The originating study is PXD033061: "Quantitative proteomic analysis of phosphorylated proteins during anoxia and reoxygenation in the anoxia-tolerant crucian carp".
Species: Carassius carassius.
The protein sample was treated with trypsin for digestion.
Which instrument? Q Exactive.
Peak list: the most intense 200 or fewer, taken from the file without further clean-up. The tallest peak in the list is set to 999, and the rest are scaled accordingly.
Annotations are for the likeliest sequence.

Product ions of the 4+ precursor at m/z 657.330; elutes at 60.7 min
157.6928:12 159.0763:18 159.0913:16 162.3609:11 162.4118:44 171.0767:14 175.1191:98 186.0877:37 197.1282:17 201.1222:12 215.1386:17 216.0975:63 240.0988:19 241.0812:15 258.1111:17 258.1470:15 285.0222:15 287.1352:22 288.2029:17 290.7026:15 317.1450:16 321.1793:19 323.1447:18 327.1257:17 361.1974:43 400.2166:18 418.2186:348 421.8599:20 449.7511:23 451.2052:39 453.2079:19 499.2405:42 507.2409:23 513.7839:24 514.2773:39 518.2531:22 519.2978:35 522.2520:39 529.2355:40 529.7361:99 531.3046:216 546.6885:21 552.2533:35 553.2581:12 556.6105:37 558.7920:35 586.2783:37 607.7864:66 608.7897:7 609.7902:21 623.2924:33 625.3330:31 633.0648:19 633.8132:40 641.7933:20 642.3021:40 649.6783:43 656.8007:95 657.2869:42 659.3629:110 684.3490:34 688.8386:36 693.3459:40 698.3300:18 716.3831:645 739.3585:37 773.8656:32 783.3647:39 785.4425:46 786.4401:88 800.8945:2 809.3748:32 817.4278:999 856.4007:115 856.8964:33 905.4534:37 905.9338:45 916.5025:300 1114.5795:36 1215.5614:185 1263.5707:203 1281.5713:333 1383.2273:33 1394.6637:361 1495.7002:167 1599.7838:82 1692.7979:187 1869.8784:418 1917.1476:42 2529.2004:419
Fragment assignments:
175.1191,y1
361.1974,y2
418.2186,y3
531.3046,y4
659.3629,y5
716.3831,y6
817.4278,y7
916.5025,y8
186.0877,b2
323.1447,b3
451.2052,b4
552.2533,b5
809.3748,b7
1281.5713,b11
1394.6637,b12
1495.7002,b13
499.2405,b13+++
905.4534,b16++
514.2773,y4-NH3
400.2166,y7-H2O++
449.7511,y8-H2O++
513.7839,y9-H2O++
1114.5795,y10-NH3
1263.5707,b11-H2O
688.8386,b12-H2O++
739.3585,b13-H2O++
783.3647,b14-NH3++
1692.7979,b15-H2O
159.0763,int. TG
197.1282,int. IT-H2O
201.1222,int. VT
215.1386,int. IT
216.0975,int. QS
258.1470,int. KE
287.1352,int. TGQ
317.1450,int. TSQ
159.0913,immonium W
553.2581,b5 isotope
Assignment: GQHQTKEEQSQITSQVTGQIGWR
Conf.: very high
Other contenders: n/a
Mods: none; Calculated mass: 2625.2895 Da; Explained intensity: 63%; Bonds covered: 16 of 22; Stretches of unproven order: G1-Q2, K6-E7, E8-Q11, S14-Q15